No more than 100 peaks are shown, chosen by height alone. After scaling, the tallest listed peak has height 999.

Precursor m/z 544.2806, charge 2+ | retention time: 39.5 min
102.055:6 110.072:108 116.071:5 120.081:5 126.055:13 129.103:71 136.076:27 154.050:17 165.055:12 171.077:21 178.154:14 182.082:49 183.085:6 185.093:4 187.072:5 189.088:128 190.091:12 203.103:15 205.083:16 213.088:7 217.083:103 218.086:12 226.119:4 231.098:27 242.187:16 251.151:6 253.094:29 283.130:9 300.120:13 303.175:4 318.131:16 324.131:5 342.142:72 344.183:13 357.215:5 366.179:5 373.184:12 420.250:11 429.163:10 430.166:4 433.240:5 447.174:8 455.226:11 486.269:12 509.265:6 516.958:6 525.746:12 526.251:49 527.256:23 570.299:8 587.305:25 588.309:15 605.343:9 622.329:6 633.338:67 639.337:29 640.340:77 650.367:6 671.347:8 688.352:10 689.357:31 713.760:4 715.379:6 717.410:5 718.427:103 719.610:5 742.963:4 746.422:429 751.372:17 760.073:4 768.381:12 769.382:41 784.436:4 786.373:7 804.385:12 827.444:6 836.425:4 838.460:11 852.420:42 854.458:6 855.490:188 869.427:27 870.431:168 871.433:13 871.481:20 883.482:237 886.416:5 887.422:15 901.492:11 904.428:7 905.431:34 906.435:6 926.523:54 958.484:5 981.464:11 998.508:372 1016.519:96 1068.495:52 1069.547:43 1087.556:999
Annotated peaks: 205.083 [y(2)]; 342.142 [y(3)]; 455.226 [y(4)]; 715.379 [y(6)]; 871.481 [y(7)]; 217.083 [b(2)]; 373.184 [b(3)]; 486.269 [b(4)]; 633.338 [b(5)]; 746.422 [b(6)]; 883.482 [b(7)]; 998.508 [b(8)]; 187.072 [y(2)-H2O]; 324.131 [y(3)-H2O]; 854.458 [y(7)-NH3]; 433.240 [b(7)-H2O++]; 189.088 [a(2)]; 605.343 [a(5)]; 718.427 [a(6)]; 855.490 [a(7)]; 1087.556 [precursor]; 366.179 [int. LHD]; 102.055 [Imm-E]; 110.072 [Imm-H]; 120.081 [Imm-F]; 190.091 [a(2) 13C]; 218.086 [b(2) 13C]
Best match: SERIFLHDA, very high
Modifications: none
Chemical formula: C48H74N14O15
Theoretical neutral mass: 1086.5458 Da
Error: +0.8 ppm
Intensity explained: 67%
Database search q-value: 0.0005
Source protein: Trinucleotide repeat-containing gene 18 protein (TNRC18, O15417)
Position in protein: 1999-2007
Order not shown by the fragments: S1-E2

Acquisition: Source species: Homo sapiens. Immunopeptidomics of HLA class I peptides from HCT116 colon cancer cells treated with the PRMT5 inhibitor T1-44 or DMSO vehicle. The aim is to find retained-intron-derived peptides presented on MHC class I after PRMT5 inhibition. Sample conditions: strain: HCT116; material: colon cancer cells. Note that the peptides were measured with no protease digestion. Measured on Orbitrap Fusion Lumos.